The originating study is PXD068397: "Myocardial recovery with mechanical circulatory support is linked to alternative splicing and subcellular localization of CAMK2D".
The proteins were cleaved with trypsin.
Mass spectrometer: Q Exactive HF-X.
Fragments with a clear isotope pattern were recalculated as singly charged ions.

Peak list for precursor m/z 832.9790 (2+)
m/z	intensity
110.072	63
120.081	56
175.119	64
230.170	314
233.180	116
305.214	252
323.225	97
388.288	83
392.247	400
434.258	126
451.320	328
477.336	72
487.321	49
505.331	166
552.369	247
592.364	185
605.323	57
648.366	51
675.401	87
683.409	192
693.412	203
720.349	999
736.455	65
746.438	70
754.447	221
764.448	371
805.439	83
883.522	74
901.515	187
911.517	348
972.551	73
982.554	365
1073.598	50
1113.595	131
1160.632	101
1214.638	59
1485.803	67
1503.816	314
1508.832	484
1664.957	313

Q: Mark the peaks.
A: y1 (451.320) | y2 (552.369) | y3 (683.409) | y4 (754.447) | y5 (901.515) | y6 (972.551) | y7 (1073.598) | y8 (1160.632) | b1 (392.247) | b2 (505.331) | b3 (592.364) | b4 (693.412) | b5 (764.448) | b6 (911.517) | b7 (982.554) | b8 (1113.595) | b9 (1214.638) | b2-H2O (487.321) | b4-H2O (675.401) | b5-H2O (746.438) | a2 (477.336) | a5 (736.455) | a6 (883.522) | p (1664.957) | F immonium (120.081) | cleaved tag (305.214)

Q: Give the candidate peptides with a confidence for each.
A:
#1 [TMTpro]-SISTAFAMTK[TMTpro], very high, 99%

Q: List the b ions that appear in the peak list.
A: b1, b2, b3, b4, b5, b6, b7, b8 and b9.